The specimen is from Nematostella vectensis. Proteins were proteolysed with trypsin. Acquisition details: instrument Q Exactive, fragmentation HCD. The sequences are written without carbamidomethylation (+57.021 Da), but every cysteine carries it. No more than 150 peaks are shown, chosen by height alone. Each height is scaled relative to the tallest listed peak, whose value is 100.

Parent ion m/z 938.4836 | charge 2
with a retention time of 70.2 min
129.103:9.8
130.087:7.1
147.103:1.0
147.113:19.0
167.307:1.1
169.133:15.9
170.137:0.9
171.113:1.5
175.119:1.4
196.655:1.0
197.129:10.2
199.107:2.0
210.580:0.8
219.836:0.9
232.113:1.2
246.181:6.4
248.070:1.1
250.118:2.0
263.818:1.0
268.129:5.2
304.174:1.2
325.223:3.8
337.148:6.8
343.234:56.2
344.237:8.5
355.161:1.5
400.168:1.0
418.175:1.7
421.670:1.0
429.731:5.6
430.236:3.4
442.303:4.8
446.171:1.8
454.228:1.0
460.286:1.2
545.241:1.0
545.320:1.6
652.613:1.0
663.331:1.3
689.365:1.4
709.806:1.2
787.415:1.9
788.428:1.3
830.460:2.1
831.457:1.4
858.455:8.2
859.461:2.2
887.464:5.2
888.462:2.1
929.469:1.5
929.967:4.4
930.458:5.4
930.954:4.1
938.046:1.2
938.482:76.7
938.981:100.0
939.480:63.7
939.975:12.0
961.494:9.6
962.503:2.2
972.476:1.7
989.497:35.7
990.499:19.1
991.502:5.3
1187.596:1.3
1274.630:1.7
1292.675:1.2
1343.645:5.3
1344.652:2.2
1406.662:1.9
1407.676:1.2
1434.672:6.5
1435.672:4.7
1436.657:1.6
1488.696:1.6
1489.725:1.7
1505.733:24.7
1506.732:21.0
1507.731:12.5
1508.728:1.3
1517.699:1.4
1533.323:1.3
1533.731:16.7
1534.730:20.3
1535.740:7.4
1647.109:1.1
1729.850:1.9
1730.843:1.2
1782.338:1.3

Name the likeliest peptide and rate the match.
RFLGAAGNAMPTSCVPVK
Conf.: high, 99%

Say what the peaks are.
y1-H2O at 129.103, y1-NH3 at 130.087, y1 at 147.113, int VP-CO at 169.133, int VP-CO isotope at 170.137, int LG at 171.113, int VP at 197.129, int PT at 199.107, y2 at 246.181, int SC at 248.070, b2 at 304.174, y3-H2O at 325.223, y3 at 343.234, y3 isotope at 344.237, b9^2+ at 429.731, b9^2+ isotope at 430.236, y4 at 442.303, int PTSC at 446.171, int PTSCV at 545.241, b5 at 545.320, y6 at 689.365, b8 at 787.415, a9 at 830.460, a9 isotope at 831.457, b9 at 858.455, b9 isotope at 859.461, y8 at 887.464, y8 isotope at 888.462, precursor-H2O^2+ at 929.469, precursor-NH3^2+ at 929.967, precursor^2+ at 938.482, precursor^2+ isotope at 938.981, precursor^2+ 2nd isotope at 939.480, precursor^2+ 3rd isotope at 939.975, b10-NH3 at 972.476, b10 at 989.497, b10 isotope at 990.499, b10 2nd isotope at 991.502, b12 at 1187.596, b13 at 1274.630, a14 at 1406.662, a14 isotope at 1407.676, b14 at 1434.672, b14 isotope at 1435.672, a15 at 1505.733, a15 isotope at 1506.732, a15 2nd isotope at 1507.731, a15 3rd isotope at 1508.728, b15 at 1533.731, b15 isotope at 1534.730, b15 2nd isotope at 1535.740, b17 at 1729.850, b17 isotope at 1730.843

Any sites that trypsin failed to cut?
Missed cleavages: 1; C-terminal to R1.

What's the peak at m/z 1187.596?
For m/z 1187.596, the assignment is b12: the first 12 residues (RFLGAAGNAMPT), charge 1+.